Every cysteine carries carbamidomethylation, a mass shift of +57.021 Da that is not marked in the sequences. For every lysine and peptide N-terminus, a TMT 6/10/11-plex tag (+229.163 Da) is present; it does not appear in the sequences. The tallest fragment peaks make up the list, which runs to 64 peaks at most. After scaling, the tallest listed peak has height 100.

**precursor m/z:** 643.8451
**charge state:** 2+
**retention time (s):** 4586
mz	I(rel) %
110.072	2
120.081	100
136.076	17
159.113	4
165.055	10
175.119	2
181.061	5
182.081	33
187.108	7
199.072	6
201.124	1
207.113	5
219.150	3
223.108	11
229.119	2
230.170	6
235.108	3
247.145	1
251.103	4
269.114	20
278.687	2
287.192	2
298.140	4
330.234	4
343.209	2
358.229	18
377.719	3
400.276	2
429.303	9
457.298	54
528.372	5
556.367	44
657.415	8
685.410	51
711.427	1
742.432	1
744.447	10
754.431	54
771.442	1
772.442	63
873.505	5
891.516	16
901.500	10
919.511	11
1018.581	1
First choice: GAVVESFVSY, probability 99%
Modified residues: only the fixed ones; Calculated mass: 1285.6757 Da; Precursor mass error: -0.0 ppm; Bond coverage: 9 of 9; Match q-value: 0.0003; Peptide ends: one end was not made by the enzyme
Matched peaks: 120.08 (imm. F); 136.08 (imm. Y); 159.11 (internal VS-CO); 182.08 (y1); 187.11 (internal VS); 201.12 (internal VE-CO); 207.11 (internal SF-CO); 219.15 (internal FV-CO); 229.12 (internal VE); 230.17 (tag ion); 235.11 (internal SF); 247.15 (internal FV); 251.10 (y2-H2O); 269.11 (y2); 287.19 (b1); 330.23 (a2); 358.23 (b2); 429.30 (a3); 457.30 (b3); 528.37 (a4); 556.37 (b4); 657.42 (a5); 685.41 (b5); 744.45 (a6); 754.43 (b6-H2O); 772.44 (b6); 891.52 (a7); 901.50 (b7-H2O); 919.51 (b7); 1018.58 (b8)

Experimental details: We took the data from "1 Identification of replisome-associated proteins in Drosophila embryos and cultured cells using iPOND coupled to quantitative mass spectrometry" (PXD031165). Biological source: Drosophila melanogaster. Experimental condition: extract: iPOND streptavidin pull-down of EdU-labelled nascent chromatin; multiplexed conditions: EdU pulse and thymidine chase replicates. The digest was prepared with trypsin. Fragmentation used: HCD.